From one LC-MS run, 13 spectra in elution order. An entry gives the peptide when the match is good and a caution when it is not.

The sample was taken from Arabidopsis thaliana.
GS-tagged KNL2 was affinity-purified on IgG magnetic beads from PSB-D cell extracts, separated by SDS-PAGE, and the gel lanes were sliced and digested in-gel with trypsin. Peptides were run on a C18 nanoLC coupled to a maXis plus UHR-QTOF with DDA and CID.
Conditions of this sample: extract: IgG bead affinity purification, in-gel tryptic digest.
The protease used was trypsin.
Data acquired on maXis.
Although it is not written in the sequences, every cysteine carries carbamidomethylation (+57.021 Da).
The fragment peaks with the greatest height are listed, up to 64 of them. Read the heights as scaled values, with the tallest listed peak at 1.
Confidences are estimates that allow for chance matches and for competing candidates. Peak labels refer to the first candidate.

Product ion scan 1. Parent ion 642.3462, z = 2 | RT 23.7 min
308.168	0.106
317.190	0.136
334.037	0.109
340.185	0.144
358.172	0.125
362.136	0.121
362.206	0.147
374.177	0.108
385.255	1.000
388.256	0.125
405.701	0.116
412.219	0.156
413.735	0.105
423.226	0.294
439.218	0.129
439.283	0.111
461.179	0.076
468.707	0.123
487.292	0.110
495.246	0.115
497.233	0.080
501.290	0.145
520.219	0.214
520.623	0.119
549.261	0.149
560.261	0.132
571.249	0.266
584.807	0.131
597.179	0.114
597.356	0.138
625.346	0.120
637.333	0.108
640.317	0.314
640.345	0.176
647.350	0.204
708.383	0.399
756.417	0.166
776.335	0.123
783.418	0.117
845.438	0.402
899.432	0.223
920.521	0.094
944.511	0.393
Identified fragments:
340.19  b3
385.26  y3
423.23  y7++
584.81  y10-H2O++
637.33  y5
647.35  b6
708.38  y6
845.44  y7
899.43  b8
944.51  y8
Peptide candidates:
- PIEVHAHDPLR - secure, 99%

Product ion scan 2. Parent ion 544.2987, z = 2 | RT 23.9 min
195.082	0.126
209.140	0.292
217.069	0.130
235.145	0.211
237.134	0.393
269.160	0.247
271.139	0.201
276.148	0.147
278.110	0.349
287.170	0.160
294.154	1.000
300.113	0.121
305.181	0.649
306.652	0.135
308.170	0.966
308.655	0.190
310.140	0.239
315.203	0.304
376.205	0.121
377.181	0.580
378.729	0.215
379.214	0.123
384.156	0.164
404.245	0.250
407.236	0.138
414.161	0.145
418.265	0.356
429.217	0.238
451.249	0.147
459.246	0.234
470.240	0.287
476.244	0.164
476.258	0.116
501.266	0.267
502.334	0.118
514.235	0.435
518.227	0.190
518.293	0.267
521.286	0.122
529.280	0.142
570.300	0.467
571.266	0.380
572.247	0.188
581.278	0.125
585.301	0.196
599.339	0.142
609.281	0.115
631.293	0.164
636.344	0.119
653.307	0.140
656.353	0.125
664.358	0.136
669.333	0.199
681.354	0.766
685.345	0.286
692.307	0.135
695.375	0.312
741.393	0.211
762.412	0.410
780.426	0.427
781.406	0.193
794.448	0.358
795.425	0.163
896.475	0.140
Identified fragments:
271.14  internal NVG
287.17  y3-H2O
294.15  internal GHV
305.18  y3
308.17  b3
377.18  internal VYN
404.25  y4
407.24  b4
459.25  y8++
501.27  y5-NH3
514.24  internal HVYN
518.29  y5
570.30  b5
681.35  y6
762.41  y7-H2O
780.43  y7
Peptide candidates:
- IGHVYNVGTK - secure, 99%

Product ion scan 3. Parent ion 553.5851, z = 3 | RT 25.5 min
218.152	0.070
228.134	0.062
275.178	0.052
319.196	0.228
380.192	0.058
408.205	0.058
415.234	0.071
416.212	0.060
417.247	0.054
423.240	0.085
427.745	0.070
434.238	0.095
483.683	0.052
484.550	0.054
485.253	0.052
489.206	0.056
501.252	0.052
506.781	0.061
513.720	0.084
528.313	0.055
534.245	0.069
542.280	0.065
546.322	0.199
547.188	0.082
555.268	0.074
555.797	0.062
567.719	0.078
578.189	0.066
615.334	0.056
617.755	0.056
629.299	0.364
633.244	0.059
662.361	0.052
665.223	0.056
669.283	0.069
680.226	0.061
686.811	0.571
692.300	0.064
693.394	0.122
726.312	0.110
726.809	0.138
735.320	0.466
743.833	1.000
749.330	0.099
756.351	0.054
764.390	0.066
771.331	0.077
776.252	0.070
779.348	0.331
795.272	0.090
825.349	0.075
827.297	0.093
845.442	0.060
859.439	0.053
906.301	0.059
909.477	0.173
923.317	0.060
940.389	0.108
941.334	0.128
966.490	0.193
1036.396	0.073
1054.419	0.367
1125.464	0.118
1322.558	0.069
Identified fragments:
218.15  y2
228.13  internal LN
319.20  y3
415.23  y4-H2O
416.21  y4-NH3
483.68  b10++
528.31  y5-H2O
546.32  y5
629.30  y12++
686.81  y13++
693.39  y6
735.32  y14-NH3++
743.83  y14++
779.35  y15++
909.48  y8
966.49  y9
1322.56  b13-H2O
Peptide candidates:
- TANDGD[-18.0106]HGSEFLNTAK - probable, 85%

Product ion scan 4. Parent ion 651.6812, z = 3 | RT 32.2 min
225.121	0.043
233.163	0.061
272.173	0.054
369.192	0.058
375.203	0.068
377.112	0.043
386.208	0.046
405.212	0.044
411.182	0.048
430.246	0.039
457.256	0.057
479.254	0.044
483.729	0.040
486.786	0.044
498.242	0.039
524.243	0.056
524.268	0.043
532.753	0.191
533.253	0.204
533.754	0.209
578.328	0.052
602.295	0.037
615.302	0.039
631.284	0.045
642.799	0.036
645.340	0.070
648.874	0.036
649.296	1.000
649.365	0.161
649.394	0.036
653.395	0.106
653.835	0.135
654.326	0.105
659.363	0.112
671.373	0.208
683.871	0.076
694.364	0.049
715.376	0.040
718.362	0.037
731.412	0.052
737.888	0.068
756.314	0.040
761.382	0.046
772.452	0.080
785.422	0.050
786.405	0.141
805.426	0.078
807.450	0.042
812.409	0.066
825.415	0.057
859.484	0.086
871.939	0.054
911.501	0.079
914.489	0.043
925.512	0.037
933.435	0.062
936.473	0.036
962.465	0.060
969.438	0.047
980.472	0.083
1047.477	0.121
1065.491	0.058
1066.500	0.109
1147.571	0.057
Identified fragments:
225.12  b2-H2O
375.20  y3
430.25  y7++
479.25  b4
486.79  y8++
578.33  b5
645.34  precursor-H2O+++
659.36  y5
772.45  y6
859.48  y7
962.47  b9-H2O
980.47  b9
Peptide candidates:
- EIVHVESGELSIQRPMK isolated at M+1 - probable, 90%

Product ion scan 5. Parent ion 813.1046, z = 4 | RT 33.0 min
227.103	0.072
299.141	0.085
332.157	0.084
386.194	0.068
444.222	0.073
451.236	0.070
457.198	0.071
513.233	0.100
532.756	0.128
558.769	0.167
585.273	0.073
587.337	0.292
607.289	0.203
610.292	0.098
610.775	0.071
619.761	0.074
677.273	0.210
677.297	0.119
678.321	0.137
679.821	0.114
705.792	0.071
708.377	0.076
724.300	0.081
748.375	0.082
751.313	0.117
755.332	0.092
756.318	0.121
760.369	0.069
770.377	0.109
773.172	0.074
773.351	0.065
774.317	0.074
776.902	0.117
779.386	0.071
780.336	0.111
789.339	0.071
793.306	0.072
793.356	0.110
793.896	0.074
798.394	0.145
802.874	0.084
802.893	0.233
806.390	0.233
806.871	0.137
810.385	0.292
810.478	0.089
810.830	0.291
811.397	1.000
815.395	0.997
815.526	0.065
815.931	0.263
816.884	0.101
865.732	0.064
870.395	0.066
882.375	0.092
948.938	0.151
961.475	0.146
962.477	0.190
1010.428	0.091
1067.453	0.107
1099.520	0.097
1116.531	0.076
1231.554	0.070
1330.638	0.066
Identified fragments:
444.22  y11+++
558.77  y9++
587.34  y5
607.29  y10-H2O++
619.76  b10++
677.27  b11++
705.79  b12++
798.39  y7-H2O
882.38  b7
948.94  y17++
1010.43  b8
1067.45  b19++
1099.52  y9-NH3
1116.53  y9
1231.55  y10
1330.64  y11
Peptide candidates:
- DLESYHHQNNN[+0.9840]GSSFTSVDYHNDPELTK - probable, 85%

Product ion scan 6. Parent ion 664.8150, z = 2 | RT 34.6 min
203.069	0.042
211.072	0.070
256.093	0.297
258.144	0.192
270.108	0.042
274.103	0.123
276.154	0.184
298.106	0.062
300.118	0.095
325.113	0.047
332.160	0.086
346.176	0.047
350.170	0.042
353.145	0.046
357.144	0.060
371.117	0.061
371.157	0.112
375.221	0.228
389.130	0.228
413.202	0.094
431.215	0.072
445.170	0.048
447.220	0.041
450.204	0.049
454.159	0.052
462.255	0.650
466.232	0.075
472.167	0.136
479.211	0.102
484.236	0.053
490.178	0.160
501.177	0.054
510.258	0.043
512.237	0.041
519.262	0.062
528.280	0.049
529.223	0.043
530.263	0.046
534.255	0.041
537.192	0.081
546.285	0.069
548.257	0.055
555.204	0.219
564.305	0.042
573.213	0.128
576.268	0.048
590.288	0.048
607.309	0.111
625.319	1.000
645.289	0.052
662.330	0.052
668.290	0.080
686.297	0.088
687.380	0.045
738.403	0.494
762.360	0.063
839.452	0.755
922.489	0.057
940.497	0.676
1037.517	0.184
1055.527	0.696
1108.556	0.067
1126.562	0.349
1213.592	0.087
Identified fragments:
203.07  b2
256.09  b3-H2O
258.14  y2-H2O
274.10  b3
276.15  y2
332.16  internal YSV-H2O
350.17  internal YSV
371.12  b4-H2O
375.22  y3
389.13  b4
431.22  internal DTTI
462.26  y4
472.17  b5-H2O
479.21  internal YSVE
490.18  b5
519.26  y9-H2O++
573.21  b6-H2O
625.32  y5
686.30  b7-H2O
738.40  y6
839.45  y7
922.49  y8-H2O
940.50  y8
1037.52  y9-H2O
1055.53  y9
1108.56  y10-H2O
1126.56  y10
1213.59  y11
Peptide candidates:
- N[+0.9840]SADTTIYSVEK - secure, 99%

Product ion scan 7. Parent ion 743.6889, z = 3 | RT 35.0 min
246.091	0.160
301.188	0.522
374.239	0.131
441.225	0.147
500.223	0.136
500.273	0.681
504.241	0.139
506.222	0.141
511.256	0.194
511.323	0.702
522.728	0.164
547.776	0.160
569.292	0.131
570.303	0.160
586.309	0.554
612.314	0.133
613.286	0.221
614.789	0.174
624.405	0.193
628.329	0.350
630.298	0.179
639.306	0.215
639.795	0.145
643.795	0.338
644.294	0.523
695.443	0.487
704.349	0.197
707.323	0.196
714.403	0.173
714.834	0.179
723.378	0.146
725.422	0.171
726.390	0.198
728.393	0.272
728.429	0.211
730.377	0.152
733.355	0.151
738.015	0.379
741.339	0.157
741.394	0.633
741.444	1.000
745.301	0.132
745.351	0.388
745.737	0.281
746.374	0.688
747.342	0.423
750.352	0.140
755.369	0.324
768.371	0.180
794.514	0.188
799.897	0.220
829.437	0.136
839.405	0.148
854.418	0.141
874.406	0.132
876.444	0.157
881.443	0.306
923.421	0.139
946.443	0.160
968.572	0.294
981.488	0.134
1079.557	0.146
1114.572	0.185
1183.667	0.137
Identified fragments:
500.27  y8++
522.73  b9++
569.29  y4-NH3
586.31  y4
714.40  y5
738.02  precursor-NH3+++
750.35  b7
829.44  y6
1114.57  y9
Peptide candidates:
- GVDNHNLMYADGLDKPQWR - probable, 85%

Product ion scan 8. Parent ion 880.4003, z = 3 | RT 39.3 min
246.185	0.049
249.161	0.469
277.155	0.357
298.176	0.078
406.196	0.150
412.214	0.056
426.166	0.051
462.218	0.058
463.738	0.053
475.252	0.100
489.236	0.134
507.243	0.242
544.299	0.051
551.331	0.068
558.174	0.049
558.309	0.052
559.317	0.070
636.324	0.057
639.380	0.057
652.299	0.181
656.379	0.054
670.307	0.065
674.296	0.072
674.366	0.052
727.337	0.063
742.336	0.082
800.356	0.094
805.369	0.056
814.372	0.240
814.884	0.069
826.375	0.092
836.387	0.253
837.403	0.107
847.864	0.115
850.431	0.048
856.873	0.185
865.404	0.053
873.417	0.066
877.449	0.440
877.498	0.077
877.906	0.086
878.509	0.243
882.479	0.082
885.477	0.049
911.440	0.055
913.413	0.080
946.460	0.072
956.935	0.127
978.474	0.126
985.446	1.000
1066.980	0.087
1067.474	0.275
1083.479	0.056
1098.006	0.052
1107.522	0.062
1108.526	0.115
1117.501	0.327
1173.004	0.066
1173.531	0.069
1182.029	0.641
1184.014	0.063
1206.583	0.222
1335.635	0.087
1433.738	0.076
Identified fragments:
249.16  a2
277.16  b2
406.20  b3
489.24  b4-H2O
507.24  b4
652.30  b5-H2O
670.31  b5
727.34  b6
742.34  y14++
814.37  b7
847.86  y16-H2O++
856.87  y16++
913.41  y17++
946.46  y9
956.94  y18++
985.45  y19++
1066.98  y20++
1117.50  y21++
1173.00  y22-H2O++
1173.53  y22-NH3++
1182.03  y22++
Peptide candidates:
- YIETYGSLNN[+0.9840]GDHVENAEESLAGR - favoured, 75%
- YIETYGSLN[+0.9840]NGDHVENAEESLAGR - outside chance, 10%
Localization is not certain.

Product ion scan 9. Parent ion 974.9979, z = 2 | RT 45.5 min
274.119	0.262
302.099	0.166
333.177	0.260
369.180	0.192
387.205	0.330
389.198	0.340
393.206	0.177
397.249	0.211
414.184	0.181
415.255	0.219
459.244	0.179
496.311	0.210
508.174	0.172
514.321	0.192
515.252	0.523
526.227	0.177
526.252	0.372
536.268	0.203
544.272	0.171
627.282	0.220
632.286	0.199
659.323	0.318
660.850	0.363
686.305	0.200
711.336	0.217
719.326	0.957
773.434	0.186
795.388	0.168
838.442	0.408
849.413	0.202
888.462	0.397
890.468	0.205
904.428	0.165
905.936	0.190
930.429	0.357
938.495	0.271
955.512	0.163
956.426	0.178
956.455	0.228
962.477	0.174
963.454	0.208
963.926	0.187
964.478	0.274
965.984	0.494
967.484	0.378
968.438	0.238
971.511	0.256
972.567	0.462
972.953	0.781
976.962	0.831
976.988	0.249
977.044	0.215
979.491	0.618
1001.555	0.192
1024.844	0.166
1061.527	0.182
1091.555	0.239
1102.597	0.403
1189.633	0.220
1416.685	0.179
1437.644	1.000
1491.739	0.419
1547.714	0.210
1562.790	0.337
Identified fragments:
274.12  b2
333.18  y3
387.21  b3
659.32  b6
773.43  y7
838.44  y16++
888.46  y8
930.43  b9-H2O
965.98  precursor-H2O++
1001.56  y9
1061.53  b10
1102.60  y10
1189.63  y11
1491.74  y14
1562.79  y15
Peptide candidates:
- CILASNTSTIDLDVIGEK - secure, 99%

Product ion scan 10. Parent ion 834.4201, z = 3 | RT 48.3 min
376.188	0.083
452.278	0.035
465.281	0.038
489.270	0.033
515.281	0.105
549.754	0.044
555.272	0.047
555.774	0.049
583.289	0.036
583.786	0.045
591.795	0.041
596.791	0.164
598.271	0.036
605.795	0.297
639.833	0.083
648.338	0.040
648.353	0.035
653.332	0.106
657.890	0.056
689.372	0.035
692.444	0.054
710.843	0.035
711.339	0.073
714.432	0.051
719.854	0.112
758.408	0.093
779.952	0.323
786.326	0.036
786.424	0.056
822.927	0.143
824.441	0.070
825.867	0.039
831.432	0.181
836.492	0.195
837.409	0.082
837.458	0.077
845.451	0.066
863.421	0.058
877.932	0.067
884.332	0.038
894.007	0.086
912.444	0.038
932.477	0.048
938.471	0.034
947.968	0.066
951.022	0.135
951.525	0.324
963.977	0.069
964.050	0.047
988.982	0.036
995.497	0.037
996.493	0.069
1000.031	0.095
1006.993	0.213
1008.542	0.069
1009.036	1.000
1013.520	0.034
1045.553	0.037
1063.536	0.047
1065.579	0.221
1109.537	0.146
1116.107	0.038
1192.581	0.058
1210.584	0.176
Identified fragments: none made
Peptide candidates: none found

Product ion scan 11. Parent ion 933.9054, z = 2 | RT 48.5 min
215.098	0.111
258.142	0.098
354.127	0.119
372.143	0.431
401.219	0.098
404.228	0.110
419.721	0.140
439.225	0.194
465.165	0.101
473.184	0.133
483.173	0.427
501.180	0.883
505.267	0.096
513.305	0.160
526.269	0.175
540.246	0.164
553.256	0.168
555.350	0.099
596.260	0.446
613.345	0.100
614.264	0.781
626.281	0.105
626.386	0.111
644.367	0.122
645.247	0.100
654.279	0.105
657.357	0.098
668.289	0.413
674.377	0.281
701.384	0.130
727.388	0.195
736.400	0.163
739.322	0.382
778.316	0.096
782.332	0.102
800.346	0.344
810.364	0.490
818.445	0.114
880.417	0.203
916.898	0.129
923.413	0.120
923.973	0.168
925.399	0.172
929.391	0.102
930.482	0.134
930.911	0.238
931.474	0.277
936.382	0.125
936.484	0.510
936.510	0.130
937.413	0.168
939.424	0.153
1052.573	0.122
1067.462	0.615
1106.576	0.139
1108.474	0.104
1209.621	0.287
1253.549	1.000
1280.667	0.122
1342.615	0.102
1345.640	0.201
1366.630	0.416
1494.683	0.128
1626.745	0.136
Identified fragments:
258.14  y2-H2O
354.13  b3-H2O
372.14  b3
439.23  y3
483.17  b4-H2O
501.18  b4
553.26  y4
596.26  b5-H2O
614.26  b5
668.29  y5
739.32  y6
782.33  b6-H2O
800.35  b6
810.36  y7
925.40  precursor-NH3++
929.39  b7
1067.46  y9
1253.55  y10
1366.63  y11
Peptide candidates:
- [+42.0106]-EAEELWEQAADNYEK - favoured, 80%

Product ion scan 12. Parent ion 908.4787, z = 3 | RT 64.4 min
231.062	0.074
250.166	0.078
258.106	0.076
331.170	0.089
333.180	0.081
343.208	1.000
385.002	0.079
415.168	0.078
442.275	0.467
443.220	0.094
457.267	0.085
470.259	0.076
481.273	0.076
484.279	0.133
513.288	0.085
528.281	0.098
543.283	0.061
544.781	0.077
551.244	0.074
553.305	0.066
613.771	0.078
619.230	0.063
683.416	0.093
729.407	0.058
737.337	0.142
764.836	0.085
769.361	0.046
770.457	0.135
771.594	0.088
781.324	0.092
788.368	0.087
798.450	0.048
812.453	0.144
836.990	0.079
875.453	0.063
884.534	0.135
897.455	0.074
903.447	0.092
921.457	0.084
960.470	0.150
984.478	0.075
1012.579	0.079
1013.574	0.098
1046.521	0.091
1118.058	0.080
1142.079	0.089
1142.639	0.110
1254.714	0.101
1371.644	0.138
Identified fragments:
343.21  y3
442.28  y4
470.26  internal VLQE
484.28  internal LQEL
683.42  y6
769.36  b7-H2O
770.46  y7
1012.58  y9
1013.57  y9 isotope
1371.64  b12
Peptide candidates:
- WNSSQALNNWGLVLQELSQIVPAR - probable, 90%

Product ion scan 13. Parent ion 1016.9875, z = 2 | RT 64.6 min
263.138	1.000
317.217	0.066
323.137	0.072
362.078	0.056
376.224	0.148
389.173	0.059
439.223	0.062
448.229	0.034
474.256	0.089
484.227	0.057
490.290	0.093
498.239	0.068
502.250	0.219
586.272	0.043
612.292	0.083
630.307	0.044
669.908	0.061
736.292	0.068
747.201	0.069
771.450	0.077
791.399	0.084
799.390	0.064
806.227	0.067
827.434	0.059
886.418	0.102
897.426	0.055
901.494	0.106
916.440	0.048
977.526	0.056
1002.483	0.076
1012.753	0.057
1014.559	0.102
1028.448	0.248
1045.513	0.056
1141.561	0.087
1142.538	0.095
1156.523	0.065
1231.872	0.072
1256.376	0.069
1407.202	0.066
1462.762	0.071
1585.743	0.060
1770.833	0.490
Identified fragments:
263.14  y2
376.22  y3
474.26  a5
502.25  b5
612.29  b6-H2O
630.31  b6
1156.52  b10
1770.83  b15
Peptide candidates:
- SSVDIQPEWNMLEQIPF - probable, 90%